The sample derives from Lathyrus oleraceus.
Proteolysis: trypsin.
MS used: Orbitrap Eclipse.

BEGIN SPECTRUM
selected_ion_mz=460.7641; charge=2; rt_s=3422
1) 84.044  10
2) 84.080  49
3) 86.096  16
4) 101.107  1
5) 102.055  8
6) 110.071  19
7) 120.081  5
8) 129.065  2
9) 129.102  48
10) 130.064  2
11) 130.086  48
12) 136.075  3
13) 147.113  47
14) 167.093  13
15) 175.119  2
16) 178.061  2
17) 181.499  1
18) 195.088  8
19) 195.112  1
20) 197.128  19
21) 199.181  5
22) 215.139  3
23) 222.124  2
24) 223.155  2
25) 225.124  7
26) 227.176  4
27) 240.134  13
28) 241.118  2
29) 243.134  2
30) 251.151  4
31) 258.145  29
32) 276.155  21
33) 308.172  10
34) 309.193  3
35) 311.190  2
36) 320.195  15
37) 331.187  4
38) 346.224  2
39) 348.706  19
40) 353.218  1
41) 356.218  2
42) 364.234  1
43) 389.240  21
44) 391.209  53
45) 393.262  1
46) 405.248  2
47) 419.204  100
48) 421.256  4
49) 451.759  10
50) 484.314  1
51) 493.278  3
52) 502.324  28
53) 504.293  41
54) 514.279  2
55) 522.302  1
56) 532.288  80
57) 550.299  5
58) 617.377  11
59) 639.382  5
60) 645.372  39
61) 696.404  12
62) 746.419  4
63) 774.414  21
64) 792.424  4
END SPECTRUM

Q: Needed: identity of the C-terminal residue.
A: Lysine, symbol K.

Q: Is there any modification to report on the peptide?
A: Yes, record cyclisation to pyroglutamate on the N-terminus.

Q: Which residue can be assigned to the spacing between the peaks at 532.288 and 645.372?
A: The gap is 113.084, which matches leucine or isoleucine (L/I), residue mass 113.084.

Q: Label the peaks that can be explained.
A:
ion	m/z
y1 +K	147.113
y2 +E	276.155
y3 +L	389.240
y4 +L	502.324
y5 +H	639.382
y5^2	320.195
y6 +G	696.404
y6^2	348.706
y7^2 +L	405.248
b2 +(-17.03)-QL	225.124
b4 +GH	419.204
b5 +L	532.288
b6 +L	645.372
b7 +E	774.414
y1-H2O	129.102
y1-NH3	130.086
y2-H2O	258.145
y4-H2O	484.314
y5-H2O^2	311.190
b5-H2O	514.279
a1	84.044
a2	197.128
a4	391.209
a5	504.293
a6	617.377
a7	746.419
p-H2O^2	451.759
internal-GH-CO	167.093
internal-GH	195.088
internal-LL-CO	199.181
internal-LE-CO	215.139
internal-HL-CO	223.155
internal-LL	227.176
internal-LE	243.134
internal-HL	251.151
internal-LGH	308.172
internal-LLE	356.218
internal-HLL	364.234
internal-LGHL	421.256
internal-HLLE	493.278
imm K-NH3	84.080
imm L/I	86.096
imm K	101.107
imm E	102.055
imm H	110.071

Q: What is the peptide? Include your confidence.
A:
  (-17.03)-QLGHLLEK: 99%

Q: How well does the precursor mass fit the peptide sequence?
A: Using the theoretical m/z of 460.7636, one obtains an error of +1.0 ppm.

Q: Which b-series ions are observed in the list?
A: b2, b4, b5, b6 and b7.

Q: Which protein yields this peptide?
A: Phosphate transporter (KIW84_043429, A0A9D5AUP7, Pisum sativum), residues 405 to 412.

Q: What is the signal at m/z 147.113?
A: The signal at m/z 147.113 corresponds to y1, namely the last residue (K), charge 1+.